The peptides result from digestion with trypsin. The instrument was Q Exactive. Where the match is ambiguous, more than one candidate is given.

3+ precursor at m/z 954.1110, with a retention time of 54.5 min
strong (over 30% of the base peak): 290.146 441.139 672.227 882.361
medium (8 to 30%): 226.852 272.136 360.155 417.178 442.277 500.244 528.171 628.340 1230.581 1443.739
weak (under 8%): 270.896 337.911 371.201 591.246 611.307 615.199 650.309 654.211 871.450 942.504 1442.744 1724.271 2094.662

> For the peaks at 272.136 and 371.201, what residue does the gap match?
The match is valine (V): gap 99.065, residue mass 99.068.

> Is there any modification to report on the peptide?
Yes. The peptide carries the following: trioxidation on C23.

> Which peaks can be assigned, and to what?
y2+ (290.146) | y3+ (441.139) | y4+ (528.171) | y5+ (615.199) | y6+ (672.227) | y8+ (882.361) | b2+ (272.136) | b3+ (371.201) | b4+ (500.244) | b5+ (628.340) | b7+ (871.450) | b10+ (1230.581) | b12+ (1442.744) | y6-H2O+ (654.211) | y11-NH3++ (591.246) | b5-NH3+ (611.307) | int(PFD) (360.155) | int(GPFD) (417.178) | b12+ 13C (1443.739)

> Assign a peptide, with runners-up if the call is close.
RDVEKWGPFDLVYGSTQPLGSSC[Trioxidation]DR
Certainty: 85%
Other contenders: other (15%)

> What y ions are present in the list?
y2, y3, y4, y5, y6 and y8.

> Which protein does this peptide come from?
DNA (cytosine-5)-methyltransferase 3-like (Dnmt3l, Q9CWR8), residues 266 to 290.